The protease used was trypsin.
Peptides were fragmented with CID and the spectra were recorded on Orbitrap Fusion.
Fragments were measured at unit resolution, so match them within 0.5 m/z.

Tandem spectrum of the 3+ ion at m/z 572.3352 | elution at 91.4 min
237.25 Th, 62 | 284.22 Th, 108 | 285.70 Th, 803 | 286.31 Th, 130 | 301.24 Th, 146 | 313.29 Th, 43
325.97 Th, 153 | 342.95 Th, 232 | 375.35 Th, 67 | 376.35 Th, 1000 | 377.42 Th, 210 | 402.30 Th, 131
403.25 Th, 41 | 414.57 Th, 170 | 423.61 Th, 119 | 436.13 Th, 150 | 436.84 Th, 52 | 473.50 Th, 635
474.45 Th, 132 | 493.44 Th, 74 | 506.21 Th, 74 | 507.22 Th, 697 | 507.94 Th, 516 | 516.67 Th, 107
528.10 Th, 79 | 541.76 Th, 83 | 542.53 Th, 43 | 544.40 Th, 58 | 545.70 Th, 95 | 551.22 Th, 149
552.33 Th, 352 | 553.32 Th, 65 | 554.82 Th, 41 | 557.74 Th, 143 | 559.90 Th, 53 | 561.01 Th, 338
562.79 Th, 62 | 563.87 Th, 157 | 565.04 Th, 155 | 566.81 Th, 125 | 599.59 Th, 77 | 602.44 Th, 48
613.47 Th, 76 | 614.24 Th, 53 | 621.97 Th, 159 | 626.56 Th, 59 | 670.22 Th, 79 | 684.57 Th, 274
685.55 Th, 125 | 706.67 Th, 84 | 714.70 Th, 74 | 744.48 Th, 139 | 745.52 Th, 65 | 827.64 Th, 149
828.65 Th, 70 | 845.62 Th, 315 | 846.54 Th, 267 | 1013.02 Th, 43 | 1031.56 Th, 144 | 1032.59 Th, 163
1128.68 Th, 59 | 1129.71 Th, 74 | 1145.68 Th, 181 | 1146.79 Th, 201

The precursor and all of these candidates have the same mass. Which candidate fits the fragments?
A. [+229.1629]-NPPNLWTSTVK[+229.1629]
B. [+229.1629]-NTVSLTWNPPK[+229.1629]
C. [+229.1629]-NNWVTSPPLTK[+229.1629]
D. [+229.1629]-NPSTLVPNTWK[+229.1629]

Option B, [+229.1629]-NTVSLTWNPPK[+229.1629]. Count the b and y ions that match: 1 for A, 13 for B, 2 for C and 3 for D.

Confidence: 99%
Fragment assignments:
237.25  y2 2+
285.70  y3 2+
342.95  y4 2+
376.35  y1
377.42  y1 isotope
414.57  b6-H2O 2+
423.61  b6 2+
436.13  y5 2+
473.50  y2
474.45  y2 isotope
507.22  b7-H2O 2+
516.67  b7 2+
544.40  b3
552.33  y3-H2O
553.32  y3-H2O isotope
566.81  precursor-H2O 3+
621.97  b9 2+
684.57  y4
685.55  y4 isotope
744.48  b5
745.52  b5 isotope
827.64  b6-H2O
828.65  b6-H2O isotope
845.62  b6
1031.56  b7
1128.68  b8-NH3
1145.68  b8